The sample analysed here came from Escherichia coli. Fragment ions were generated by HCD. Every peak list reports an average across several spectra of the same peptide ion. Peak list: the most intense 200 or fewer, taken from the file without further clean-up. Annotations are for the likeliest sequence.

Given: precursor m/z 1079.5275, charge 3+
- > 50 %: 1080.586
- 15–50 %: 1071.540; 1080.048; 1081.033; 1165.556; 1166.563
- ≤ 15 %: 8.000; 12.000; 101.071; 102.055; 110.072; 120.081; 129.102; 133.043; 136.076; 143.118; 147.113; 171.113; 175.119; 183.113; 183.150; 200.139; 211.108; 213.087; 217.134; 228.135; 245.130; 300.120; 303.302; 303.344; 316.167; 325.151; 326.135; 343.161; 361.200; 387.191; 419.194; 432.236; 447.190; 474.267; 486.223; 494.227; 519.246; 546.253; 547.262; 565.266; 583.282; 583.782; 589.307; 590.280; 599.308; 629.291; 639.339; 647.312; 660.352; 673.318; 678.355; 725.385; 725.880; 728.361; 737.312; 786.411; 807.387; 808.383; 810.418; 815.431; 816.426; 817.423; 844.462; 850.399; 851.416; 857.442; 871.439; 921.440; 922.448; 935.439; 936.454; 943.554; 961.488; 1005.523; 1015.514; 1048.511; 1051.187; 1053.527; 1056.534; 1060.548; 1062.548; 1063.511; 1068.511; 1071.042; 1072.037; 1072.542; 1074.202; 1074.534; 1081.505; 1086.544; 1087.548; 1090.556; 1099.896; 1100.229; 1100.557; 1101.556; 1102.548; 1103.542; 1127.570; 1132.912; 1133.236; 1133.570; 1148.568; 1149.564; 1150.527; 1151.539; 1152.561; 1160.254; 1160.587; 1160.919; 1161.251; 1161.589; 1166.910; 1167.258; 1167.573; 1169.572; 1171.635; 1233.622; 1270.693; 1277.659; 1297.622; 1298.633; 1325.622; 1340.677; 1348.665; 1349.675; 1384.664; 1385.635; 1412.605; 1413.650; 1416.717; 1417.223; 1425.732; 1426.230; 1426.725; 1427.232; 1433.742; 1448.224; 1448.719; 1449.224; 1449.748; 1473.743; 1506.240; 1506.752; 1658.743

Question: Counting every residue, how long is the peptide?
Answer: 29 residues.

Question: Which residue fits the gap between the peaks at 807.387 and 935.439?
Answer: Here the gap is 128.052, a match for glutamine (Q) with its residue mass of 128.059.

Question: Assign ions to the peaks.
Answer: 175.119 y1 +R, 361.200 y2 +W, 432.236 y3 +A, 547.262 y4 +D, 660.352 y5 +L, 807.387 y6 +M(+15.99), 935.439 y7 +Q, 1063.511 y8 +Q, 1150.527 y9 +S, 1297.622 y10 +F, 1384.664 y11 +S, 921.440 y16^2, 228.135 b2 +QV, 343.161 b3 +D, 1087.548 b21^2, 1151.539 b22^2 +Q, 871.439 y7-64, 1086.544 y9-64, 1233.622 y10-64, 211.108 b2-17, 325.151 b3-18, 326.135 b3-17, 494.227 b5-17, 565.266 b6-17, 678.355 b7-17, 1015.514 b10-17, 589.307 b11-18^2, 1277.659 b12-17, 639.339 b12-17^2, 1448.719 b14-18, 1449.748 b14-17, 725.385 b14-17^2, 810.418 b16-17^2, 961.488 b19-18^2, 101.071 a1, 200.139 a2, 387.191 internal-LGTD, 447.190 internal-M(+15.99)LDA, 110.072 immonium H, 120.081 immonium F, 136.076 immonium Y, 725.880 b14-17^2 iso1, 808.383 y6 iso1, 936.454 y7 iso1, 1298.633 y10 iso1

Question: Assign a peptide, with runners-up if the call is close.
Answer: QVDPAALTVHYVTALGTDSFSQQM(+15.99)LDAWR [very high]

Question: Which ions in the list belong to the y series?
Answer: y1, y2, y3, y4, y5, y6, y7, y8, y9, y10, y11 and y16.

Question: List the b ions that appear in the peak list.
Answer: b2, b3, b21 and b22.

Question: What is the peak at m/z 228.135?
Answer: The signal at m/z 228.135 corresponds to b2, namely the first 2 residues (QV), charge 1+.